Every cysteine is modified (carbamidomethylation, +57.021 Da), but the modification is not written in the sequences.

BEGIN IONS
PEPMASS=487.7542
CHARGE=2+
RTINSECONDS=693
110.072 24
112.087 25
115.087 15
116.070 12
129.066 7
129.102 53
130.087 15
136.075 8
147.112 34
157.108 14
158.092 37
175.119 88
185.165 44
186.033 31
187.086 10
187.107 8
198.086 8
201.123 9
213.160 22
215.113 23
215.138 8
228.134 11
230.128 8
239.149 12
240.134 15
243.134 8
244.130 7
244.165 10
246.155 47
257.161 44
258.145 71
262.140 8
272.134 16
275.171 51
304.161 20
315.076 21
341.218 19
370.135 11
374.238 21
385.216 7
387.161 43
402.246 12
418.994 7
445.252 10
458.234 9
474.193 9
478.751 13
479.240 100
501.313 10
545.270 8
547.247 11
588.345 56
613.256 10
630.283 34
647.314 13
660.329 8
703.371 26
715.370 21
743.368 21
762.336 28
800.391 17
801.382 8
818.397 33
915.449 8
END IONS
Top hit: RDDSVGLGR
Estimated probability: 99%
Alternatives: -
Theoretical neutral mass: 973.4941 Da
Explained intensity: 46%
Backbone bonds with an ion: 8 of 8
Neutral mass: 973.494 Da
Order not fixed by the main ion series: none
Annotated peaks: 112.087 [imm R-17] | 157.108 [y1-18] | 158.092 [y1-17] | 175.119 [y1] | 187.107 [SV internal] | 215.113 [y2-17] | 228.134 [GLG internal] | 244.130 [SVG internal] | 272.134 [b2] | 370.135 [b3-17] | 385.216 [y4-17] | 387.161 [b3] | 402.246 [y4] | 474.193 [b4] | 478.751 [parent-18^2+] | 479.240 [parent-17^2+] | 501.313 [y5] | 588.345 [y6] | 613.256 [b6-17] | 630.283 [b6] | 703.371 [y7] | 715.370 [a7] | 743.368 [b7] | 800.391 [b8] | 818.397 [y8]

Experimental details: Proteolysis was carried out with trypsin. The mass spectrometer used was Q Exactive, with HCD as the fragmentation method.